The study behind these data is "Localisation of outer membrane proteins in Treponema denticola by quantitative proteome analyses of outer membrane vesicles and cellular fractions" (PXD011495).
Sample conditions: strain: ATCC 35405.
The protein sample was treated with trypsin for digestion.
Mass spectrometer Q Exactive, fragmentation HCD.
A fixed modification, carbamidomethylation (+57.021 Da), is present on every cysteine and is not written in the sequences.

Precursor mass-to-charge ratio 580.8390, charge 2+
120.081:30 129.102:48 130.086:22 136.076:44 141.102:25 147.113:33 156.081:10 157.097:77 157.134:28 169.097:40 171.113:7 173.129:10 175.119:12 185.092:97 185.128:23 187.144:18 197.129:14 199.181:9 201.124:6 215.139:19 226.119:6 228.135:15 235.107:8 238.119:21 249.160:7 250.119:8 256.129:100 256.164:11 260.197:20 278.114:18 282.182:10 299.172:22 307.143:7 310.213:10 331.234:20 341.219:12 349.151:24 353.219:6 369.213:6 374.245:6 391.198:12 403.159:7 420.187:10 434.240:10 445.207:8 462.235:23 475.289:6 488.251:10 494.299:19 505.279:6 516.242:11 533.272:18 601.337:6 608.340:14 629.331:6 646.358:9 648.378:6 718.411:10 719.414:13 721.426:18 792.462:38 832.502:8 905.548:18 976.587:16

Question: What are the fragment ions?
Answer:
147.113	y(1)+ +K
260.197	y(2)+ +L
331.234	y(3)+ +A
494.299	y(4)+ +Y
608.340	y(5)+ +N
721.426	y(6)+ +L
792.462	y(7)+ +A
905.548	y(8)+ +I
976.587	y(9)+ +A
185.092	b(2)+ +SP
256.129	b(3)+ +A
369.213	b(4)+ +I
129.102	y(1)-H2O+
130.086	y(1)-NH3+
238.119	b(3)-H2O+
157.097	a(2)+
228.135	a(3)+
341.219	a(4)+
141.102	int. PA-CO
157.134	int. AI-CO
169.097	int. PA
185.128	int. AI
235.107	int. YA
250.119	int. NY-CO
256.164	int. AIA
278.114	int. NY
282.182	int. PAI
299.172	int. ALN
349.151	int. NYA
353.219	int. PAIA
391.198	int. LNY
462.235	int. ALNY
136.076	immonium Y

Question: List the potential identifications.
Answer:
1. SPAIALNYALK (confidence 99%)